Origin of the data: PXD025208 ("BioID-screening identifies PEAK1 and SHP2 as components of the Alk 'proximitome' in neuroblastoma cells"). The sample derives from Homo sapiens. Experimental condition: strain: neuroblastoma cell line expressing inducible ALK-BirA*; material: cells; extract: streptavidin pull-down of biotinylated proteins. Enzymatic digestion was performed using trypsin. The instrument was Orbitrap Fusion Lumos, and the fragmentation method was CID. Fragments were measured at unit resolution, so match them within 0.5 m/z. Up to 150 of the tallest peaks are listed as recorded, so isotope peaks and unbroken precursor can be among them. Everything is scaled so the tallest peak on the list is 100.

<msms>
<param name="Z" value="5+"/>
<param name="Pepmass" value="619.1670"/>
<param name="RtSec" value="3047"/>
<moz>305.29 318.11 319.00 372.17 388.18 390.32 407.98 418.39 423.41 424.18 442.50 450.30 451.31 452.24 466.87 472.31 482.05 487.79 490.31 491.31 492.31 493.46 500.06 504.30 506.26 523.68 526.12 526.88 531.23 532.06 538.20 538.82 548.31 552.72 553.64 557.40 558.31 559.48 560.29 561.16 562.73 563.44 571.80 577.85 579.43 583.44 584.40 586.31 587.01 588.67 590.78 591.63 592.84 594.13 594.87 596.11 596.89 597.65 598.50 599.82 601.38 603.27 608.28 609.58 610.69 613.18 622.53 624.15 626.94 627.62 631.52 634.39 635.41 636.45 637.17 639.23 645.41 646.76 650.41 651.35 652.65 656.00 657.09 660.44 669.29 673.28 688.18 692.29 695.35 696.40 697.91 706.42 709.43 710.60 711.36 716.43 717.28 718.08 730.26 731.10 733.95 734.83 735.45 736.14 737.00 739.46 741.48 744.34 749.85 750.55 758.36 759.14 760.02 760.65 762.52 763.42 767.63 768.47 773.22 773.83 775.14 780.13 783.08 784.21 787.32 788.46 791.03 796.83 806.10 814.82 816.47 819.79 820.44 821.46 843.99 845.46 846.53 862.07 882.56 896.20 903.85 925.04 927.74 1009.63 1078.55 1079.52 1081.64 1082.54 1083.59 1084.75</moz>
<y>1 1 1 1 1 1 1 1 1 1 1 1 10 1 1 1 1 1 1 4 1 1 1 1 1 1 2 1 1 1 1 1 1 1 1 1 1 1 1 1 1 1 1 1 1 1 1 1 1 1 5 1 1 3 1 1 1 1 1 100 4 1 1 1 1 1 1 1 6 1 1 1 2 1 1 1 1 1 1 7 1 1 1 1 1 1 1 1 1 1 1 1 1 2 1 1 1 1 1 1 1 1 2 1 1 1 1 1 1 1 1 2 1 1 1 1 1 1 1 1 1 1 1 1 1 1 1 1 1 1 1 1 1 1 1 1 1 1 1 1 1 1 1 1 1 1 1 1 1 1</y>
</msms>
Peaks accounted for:
- 451.31: y1 +K[TMTpro]
- 635.41: y3 +PS
- 759.14: y9^2+
- 491.31: b2 +[TMTpro]-AD
- 599.82: parent-H3PO4^5+
- 452.24: y1 isotope
- 492.31: b2 isotope
- 636.45: y3 isotope
Likeliest peptide: [TMTpro]-ADSRES[Phospho]LK[TMTpro]PAAK[TMTpro]PLPSK[TMTpro] (confidence 35%); [TMTpro]-ADS[Phospho]RESLK[TMTpro]PAAK[TMTpro]PLPSK[TMTpro] (confidence 35%)
Positional isomers that this scan does not fully resolve.